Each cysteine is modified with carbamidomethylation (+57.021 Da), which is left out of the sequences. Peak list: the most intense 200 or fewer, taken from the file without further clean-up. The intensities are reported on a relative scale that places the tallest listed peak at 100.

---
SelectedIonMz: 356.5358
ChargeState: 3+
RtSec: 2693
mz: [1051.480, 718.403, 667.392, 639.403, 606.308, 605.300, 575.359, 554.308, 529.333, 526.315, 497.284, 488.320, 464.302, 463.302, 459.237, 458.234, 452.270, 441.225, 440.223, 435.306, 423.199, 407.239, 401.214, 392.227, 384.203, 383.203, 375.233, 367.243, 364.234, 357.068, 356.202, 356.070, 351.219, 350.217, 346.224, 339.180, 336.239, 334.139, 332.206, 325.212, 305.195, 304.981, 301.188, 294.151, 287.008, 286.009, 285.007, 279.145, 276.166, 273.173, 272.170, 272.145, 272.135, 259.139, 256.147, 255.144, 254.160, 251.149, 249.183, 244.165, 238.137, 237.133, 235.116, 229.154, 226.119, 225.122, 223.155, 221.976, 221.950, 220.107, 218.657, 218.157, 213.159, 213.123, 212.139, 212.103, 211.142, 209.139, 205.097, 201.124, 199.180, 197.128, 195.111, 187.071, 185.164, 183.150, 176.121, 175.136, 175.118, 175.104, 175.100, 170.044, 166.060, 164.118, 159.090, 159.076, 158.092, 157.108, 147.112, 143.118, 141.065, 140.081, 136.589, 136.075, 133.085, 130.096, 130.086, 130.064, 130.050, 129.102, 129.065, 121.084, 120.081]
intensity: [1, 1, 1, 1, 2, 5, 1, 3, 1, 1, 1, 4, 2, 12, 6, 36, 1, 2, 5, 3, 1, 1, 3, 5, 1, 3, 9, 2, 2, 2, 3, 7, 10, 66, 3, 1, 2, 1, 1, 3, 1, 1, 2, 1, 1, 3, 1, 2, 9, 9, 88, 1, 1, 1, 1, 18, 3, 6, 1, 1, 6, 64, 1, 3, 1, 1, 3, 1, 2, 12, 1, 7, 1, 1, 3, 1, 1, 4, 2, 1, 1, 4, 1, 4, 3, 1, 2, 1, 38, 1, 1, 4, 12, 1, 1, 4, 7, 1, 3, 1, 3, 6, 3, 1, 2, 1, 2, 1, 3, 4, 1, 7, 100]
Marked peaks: 120.081 is F immonium; 121.084 is F immonium M+1; 136.589 is y2 2+; 157.108 is y1-H2O; 158.092 is y1-NH3; 159.076 is internal-GE-CO; 175.118 is y1; 176.121 is y1 M+1; 187.071 is internal-GE; 205.097 is internal-FG; 209.139 is a2; 223.155 is internal-HI-CO; 237.133 is b2; 238.137 is b2 M+1; 251.149 is internal-HI; 254.160 is y2-H2O; 255.144 is y2-NH3; 256.147 is y2-NH3 M+1; 272.170 is y2; 273.173 is y2 M+1; 294.151 is y5-H2O 2+; 332.206 is b3-H2O; 334.139 is internal-FGE; 350.217 is b3; 351.219 is b3 M+1; 364.234 is internal-HII; 383.203 is y3-H2O; 384.203 is y3-H2O M+1; 401.214 is y3; 435.306 is a4; 440.223 is y4-H2O; 441.225 is y4-H2O M+1; 458.234 is y4; 459.237 is y4 M+1; 463.302 is b4; 464.302 is b4 M+1; 605.300 is y5; 606.308 is y5 M+1; 667.392 is b6
Peptide: VHIIFGEPR (almost certain)
Modified residues: none
Calculated monoisotopic mass: 1066.5924 Da
Precursor error: -6.4 ppm
Protein: Melanoma-associated antigen B4 (Mageb4, A2A9R3)

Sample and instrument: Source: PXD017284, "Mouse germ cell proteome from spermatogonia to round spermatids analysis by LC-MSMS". Derived from Mus musculus. Recorded for this sample: material: male germ cells; fraction: fraction 4. The protease here was trypsin. Fragment spectra were generated by HCD and measured on Q Exactive HF.